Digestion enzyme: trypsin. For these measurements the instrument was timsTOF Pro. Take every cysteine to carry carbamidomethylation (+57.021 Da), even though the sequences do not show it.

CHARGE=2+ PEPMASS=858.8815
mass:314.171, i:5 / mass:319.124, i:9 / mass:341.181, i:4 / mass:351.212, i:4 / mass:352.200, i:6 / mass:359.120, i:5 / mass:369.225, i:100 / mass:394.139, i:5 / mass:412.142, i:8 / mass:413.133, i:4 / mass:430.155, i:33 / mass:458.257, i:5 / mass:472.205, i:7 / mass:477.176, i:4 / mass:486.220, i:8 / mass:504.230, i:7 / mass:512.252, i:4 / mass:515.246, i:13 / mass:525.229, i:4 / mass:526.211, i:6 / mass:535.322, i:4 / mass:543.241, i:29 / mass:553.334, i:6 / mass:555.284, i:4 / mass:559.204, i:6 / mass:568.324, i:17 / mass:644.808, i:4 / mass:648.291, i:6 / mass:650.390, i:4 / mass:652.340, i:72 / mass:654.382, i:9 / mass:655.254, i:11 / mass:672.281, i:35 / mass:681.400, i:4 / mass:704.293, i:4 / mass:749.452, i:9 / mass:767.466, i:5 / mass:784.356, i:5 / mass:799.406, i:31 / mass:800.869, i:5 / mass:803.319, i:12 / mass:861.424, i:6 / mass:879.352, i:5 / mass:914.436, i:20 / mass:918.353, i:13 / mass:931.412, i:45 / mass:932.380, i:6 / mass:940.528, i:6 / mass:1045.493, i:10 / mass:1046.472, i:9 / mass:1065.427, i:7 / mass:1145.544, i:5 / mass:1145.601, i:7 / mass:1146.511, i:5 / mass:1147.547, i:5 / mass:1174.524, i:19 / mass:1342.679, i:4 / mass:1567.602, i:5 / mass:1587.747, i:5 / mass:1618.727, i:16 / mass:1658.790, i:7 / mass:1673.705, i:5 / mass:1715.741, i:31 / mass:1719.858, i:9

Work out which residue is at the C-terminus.
Arginine (R).

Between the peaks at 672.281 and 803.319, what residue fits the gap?
The spacing of 131.038 matches methionine (M), whose residue mass is 131.040.

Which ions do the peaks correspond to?
369.225 is y3; 652.340 is y6; 672.281 is b6; 430.155 is b4; 799.406 is y7; 543.241 is b5; 914.436 is y8; 1174.524 is y10; 918.353 is b8; 515.246 is a5; 803.319 is b7; 655.254 is b6-NH3; 1045.493 is y9; 412.142 is b4-H2O; 486.220 is internal DQLE; 472.205 is internal DDQL; 1065.427 is b9; 526.211 is b5-NH3; 352.200 is y3-NH3; 359.120 is internal DDQ; 394.139 is internal MDF; 351.212 is y3-H2O; 555.284 is y5; 413.133 is b4-NH3; 525.229 is b5-H2O

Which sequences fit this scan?
ADDQLEMDFPADPPR, almost certain